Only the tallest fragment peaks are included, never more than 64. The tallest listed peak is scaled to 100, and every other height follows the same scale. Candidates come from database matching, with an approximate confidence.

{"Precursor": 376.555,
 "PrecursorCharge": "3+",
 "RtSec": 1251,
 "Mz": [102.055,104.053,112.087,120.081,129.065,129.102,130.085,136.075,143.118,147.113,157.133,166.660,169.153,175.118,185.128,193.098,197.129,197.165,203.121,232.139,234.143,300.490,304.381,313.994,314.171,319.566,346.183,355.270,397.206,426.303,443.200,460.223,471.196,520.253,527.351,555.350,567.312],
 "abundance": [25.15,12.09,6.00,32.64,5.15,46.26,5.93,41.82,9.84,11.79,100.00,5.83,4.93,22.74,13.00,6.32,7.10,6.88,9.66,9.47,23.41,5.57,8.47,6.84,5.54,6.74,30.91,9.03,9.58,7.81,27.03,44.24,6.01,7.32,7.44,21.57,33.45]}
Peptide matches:
* KLLAEINNGR (confident, 99%)
Mods: none | Measured neutral mass: 1126.643 Da | Residues the ladder does not order: K1-L3
Peak labels: 175.118 is y1, 232.139 is y2, 346.183 is y3, 460.223 is y4, 355.270 is b3, 426.303 is b4, 555.350 is b5, 443.200 is y4-NH3, 527.351 is a5, 314.171 is internal LAE, 102.055 is imm(E), 112.087 is imm(R-NH3)

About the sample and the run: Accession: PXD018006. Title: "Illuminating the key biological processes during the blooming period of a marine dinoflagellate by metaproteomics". Species of origin: Prorocentrum donghaiense. Sample details: material: cells (field phytoplankton); setting: coastal sea, dinoflagellate bloom area; extract: tryptic peptides, high-pH reversed-phase fraction. Digestion was done with trypsin. Tandem mass spectra were obtained on Q Exactive HF by means of HCD fragmentation.